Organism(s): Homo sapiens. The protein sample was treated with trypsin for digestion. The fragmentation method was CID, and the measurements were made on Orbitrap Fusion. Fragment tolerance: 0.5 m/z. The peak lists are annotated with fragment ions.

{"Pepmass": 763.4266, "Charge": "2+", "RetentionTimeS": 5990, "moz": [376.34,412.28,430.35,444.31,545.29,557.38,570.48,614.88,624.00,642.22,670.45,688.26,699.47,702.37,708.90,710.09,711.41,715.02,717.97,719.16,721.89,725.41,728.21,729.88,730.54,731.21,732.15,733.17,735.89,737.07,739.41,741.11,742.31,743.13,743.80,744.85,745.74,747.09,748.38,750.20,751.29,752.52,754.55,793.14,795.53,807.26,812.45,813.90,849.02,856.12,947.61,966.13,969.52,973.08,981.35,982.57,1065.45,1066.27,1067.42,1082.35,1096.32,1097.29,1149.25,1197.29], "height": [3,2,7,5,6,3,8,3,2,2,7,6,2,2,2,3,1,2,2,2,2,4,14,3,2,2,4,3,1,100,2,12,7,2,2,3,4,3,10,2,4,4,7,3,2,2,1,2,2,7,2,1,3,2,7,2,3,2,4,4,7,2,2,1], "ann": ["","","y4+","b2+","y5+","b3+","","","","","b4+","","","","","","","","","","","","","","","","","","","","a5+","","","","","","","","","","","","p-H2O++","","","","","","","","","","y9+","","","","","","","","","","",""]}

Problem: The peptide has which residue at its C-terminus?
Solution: Arginine (R).

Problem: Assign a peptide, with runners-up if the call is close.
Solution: (tmt)-VDILPVDDGTPR
Conf.: near certain, 99%
Competing matches: none

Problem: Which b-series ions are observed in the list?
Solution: b2, b3 and b4.

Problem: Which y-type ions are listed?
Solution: y4, y5 and y9.

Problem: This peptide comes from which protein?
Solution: Extracellular matrix organizing protein FRAS1 (FRAS1, Q86XX4), residues 2430 to 2441.

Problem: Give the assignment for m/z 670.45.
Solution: The signal at m/z 670.45 is annotated b4+: the first 4 residues (VDIL), charge 1+.